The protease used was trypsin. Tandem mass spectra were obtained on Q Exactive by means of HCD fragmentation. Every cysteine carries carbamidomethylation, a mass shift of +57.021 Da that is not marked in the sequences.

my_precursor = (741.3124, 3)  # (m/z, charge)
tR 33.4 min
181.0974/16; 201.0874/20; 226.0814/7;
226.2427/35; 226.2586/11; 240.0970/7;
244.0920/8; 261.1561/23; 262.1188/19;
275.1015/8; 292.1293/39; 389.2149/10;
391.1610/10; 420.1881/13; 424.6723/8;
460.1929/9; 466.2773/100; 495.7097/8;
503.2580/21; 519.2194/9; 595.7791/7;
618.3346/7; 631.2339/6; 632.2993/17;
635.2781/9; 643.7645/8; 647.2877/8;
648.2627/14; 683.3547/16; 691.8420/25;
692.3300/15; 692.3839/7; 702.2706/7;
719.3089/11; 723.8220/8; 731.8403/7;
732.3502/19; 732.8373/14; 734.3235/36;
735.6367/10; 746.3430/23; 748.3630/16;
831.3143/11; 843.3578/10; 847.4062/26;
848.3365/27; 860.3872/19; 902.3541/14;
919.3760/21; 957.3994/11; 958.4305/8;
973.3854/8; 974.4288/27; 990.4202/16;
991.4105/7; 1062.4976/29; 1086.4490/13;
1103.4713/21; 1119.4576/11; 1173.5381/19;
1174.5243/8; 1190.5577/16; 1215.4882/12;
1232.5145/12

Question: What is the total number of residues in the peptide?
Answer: Peptide length = 19 residues.

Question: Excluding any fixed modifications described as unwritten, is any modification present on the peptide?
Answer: No, nothing to report.

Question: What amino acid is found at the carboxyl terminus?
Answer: Lysine, written K.

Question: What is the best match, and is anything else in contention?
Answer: FNEQEAEAAEENNNENQNK
Est. probability: 99%

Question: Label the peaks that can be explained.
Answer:
y8	974.4288
b7	848.3365
y2	261.1561
y6	746.3430
y4	503.2580
b8	919.3760
y9	1103.4713
int EA	201.0874
y7	860.3872
b2	262.1188
y5	632.2993
b9	990.4202
b8-NH3	902.3541
b5	648.2627
y9-NH3	1086.4490
y10-NH3	1215.4882
y10	1232.5145
b7-NH3	831.3143
b10	1119.4576
y8-NH3	957.3994
parent-NH3(3+)	735.6367
b3	391.1610
y7-NH3	843.3578
y3	389.2149
b4	519.2194
y11-NH3(2+)	643.7645
b9-NH3	973.3854
int NE	244.0920
b6-NH3	702.2706
int NE-H2O	226.0814
b5-NH3	631.2339

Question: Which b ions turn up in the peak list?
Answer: b2, b3, b4, b5, b7, b8, b9 and b10.

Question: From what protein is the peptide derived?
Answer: Ribosomal protein L31 (A0MDV0), residues 58 to 76 (not unique: other genes encoding it, 1).